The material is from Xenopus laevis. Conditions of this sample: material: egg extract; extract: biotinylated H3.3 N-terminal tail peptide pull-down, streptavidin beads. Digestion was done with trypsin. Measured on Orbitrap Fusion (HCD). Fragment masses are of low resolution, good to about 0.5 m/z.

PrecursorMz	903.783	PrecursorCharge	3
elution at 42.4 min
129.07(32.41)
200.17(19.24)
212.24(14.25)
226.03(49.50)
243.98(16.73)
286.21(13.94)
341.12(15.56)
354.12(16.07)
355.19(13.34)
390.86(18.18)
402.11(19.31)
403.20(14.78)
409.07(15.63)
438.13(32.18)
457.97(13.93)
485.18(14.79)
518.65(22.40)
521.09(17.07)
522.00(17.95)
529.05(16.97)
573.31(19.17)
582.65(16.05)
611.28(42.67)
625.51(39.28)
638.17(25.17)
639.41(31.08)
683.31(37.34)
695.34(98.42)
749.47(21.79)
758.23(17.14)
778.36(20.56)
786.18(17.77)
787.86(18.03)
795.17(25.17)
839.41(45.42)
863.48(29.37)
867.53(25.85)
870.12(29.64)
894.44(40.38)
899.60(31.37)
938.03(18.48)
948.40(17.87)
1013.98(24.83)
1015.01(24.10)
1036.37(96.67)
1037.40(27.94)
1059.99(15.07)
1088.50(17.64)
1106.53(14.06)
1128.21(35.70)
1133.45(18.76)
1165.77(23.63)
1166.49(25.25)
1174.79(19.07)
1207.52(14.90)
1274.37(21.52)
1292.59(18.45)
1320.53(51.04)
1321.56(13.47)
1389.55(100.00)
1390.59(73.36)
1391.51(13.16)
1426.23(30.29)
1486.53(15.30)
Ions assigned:
1036.37 → y8
518.65 → y8(2+)
582.65 → y9(2+)
1292.59 → y10
1389.55 → y11
695.34 → y11(2+)
795.17 → y13(2+)
1013.98 → y17(2+)
683.31 → b6
390.86 → b7(2+)
611.28 → b11(2+)
1320.53 → b12
129.07 → y1-H2O
1037.40 → y8+i
1321.56 → b12+i
1390.59 → y11+i
Peptide matches:
  KEQEPAPPQDTVPQQPNDYLMRK | 90%
Modifications: none | Chemical formula: C117H185N33O39S | Calculated mass: 2708.3228 Da | Matched intensity: 40% | Backbone bonds with an ion: 8 of 22